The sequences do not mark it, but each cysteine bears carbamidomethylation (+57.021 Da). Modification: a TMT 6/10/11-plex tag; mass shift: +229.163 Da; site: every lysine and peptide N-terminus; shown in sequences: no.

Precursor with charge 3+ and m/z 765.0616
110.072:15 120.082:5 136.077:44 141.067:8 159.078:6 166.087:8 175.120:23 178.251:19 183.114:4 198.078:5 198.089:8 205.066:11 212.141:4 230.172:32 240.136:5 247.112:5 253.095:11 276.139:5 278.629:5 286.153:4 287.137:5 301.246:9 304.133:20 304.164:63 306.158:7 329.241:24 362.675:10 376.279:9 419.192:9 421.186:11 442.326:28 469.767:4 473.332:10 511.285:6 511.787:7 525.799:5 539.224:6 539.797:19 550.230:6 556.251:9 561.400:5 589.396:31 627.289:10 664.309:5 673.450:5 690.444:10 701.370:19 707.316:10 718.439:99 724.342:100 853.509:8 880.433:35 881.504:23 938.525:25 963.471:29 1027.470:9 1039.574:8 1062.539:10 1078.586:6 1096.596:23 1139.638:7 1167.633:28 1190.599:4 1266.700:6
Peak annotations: Imm-H 110.072; Imm-F 120.082; Imm-Y 136.077; internal-GT-H2O 141.067; internal-GT 159.078; y1 175.120; internal-M[Oxidation]G 205.066; cleaved tag 230.172; internal-VM[Oxidation] 247.112; internal-HD 253.095; y4++ 278.629; y2-H2O 286.153; y2-NH3 287.137; a1 301.246; internal-VM[Oxidation]G 304.133; y2 304.164; internal-PAH 306.158; b1 329.241; y6++ 362.675; y3 419.192; internal-PAHD 421.186; b2 442.326; y4-NH3 539.224; internal-PAHDE 550.230; y4 556.251; a3 561.400; b3 589.396; y5 627.289; a4 690.444; y6-NH3 707.316; b4 718.439; y6 724.342; a5 853.509; y8 880.433; b5 881.504; b6 938.525; y9-CH4SO 963.471; y9 1027.470; b7 1039.574; y10-CH4SO 1062.539; b8-H2O 1078.586; b8 1096.596; a9 1139.638; b9 1167.633; y12-CH4SO 1190.599; b10 1266.700
Candidate: VLFEYGTGAVM[Oxidation]GVPAHDER (prob. 99%)
Modified residues: oxidation on M11
Theoretical neutral mass: 2292.1412 Da
Precursor mass error: +9.5 ppm
Explained intensity: 85%
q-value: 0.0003
From protein: Leucine--tRNA ligase (leuS, B8FUR3)
Protein's organism: Desulfitobacterium hafniense
Specificity: one end was not made by the enzyme

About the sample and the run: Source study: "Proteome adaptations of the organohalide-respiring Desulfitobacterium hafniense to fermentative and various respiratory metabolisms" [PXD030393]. Species: Desulfitobacterium hafniense DCB-2. Protein digestion was performed with trypsin. The mass spectrometer used was Orbitrap Fusion Lumos, with HCD as the fragmentation method.